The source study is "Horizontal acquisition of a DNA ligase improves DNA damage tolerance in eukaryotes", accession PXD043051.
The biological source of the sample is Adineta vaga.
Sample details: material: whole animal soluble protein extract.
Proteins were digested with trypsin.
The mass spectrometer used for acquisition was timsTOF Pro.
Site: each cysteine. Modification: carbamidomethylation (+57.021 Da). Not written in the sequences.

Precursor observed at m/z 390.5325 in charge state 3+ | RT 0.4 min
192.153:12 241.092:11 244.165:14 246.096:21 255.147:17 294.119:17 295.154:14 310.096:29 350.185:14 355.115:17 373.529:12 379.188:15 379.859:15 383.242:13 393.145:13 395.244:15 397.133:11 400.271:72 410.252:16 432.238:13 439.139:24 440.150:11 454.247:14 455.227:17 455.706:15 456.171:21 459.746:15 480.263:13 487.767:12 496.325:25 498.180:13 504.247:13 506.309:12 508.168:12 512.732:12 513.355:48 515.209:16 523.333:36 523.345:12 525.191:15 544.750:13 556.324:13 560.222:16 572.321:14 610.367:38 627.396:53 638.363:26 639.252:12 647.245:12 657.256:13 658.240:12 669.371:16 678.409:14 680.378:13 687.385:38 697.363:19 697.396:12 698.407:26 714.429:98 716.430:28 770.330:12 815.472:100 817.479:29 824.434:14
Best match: CGHTSNLRPK [99%]
PTMs: only the fixed ones; Calculated mass: 1168.5771 Da; Share of listed intensity explained: 40%; Precursor neutral mass: 1168.576 Da
Peak annotations:
192.153 12 n/a
241.092 11 n/a
244.165 14 y2
246.096 21 n/a
255.147 17 n/a
294.119 17 n/a
295.154 14 n/a
310.096 29 n/a
350.185 14 n/a
355.115 17 b3
373.529 12 n/a
379.188 15 n/a
379.859 15 n/a
383.242 13 y3-NH3
393.145 13 n/a
395.244 15 n/a
397.133 11 n/a
400.271 72 y3
410.252 16 n/a
432.238 13 n/a
439.139 24 n/a
440.150 11 n/a
454.247 14 n/a
455.227 17 n/a
455.706 15 n/a
456.171 21 b4
459.746 15 n/a
480.263 13 n/a
487.767 12 n/a
496.325 25 y4-NH3
498.180 13 n/a
504.247 13 n/a
506.309 12 n/a
508.168 12 n/a
512.732 12 n/a
513.355 48 y4
515.209 16 n/a
523.333 36 n/a
523.345 12 n/a
525.191 15 b5-H2O
544.750 13 n/a
556.324 13 n/a
560.222 16 n/a
572.321 14 n/a
610.367 38 y5-NH3
627.396 53 y5
638.363 26 n/a
639.252 12 n/a
647.245 12 n/a
657.256 13 n/a
658.240 12 n/a
669.371 16 n/a
678.409 14 n/a
680.378 13 n/a
687.385 38 n/a
697.363 19 n/a
697.396 12 y6-NH3
698.407 26 n/a
714.429 98 y6
716.430 28 n/a
770.330 12 b7
815.472 100 y7
817.479 29 n/a
824.434 14 n/a